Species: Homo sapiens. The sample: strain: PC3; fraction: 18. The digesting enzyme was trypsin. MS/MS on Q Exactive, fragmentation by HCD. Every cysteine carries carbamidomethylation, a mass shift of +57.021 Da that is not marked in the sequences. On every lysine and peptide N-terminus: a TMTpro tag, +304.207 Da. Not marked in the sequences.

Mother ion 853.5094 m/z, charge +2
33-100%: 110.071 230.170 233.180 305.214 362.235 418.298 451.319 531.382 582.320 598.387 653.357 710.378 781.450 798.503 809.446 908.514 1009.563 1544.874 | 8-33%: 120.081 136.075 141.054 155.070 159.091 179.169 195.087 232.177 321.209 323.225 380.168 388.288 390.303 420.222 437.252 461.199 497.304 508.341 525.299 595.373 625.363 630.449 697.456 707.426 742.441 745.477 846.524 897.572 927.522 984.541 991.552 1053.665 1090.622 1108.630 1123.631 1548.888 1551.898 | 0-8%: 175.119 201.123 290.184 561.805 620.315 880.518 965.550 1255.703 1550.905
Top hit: GYGAGVVTVFK, 0.99
PTMs: only the fixed ones
Elemental formula: C68[13C]14H130N14[15N]4O20
Error: -1.0 ppm
Share of listed intensity explained: 55%
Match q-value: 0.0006
Protein: ADP-ribosylhydrolase ARH3 (ADPRS, Q9NX46)
Position in protein: 115-125
Order not shown by the fragments: none
Annotation:
451.319: y(1)
598.387: y(2)
697.456: y(3)
798.503: y(4)
897.572: y(5)
1053.665: y(7)
362.235: b(1)
525.299: b(2)
582.320: b(3)
653.357: b(4)
710.378: b(5)
809.446: b(6)
908.514: b(7)
1009.563: b(8)
1108.630: b(9)
1255.703: b(10)
991.552: b(8)-H2O
1090.622: b(9)-H2O
497.304: a(2)
625.363: a(4)
781.450: a(6)
880.518: a(7)
201.123: VT internal
120.081: immonium F
136.075: immonium Y
305.214: cleaved tag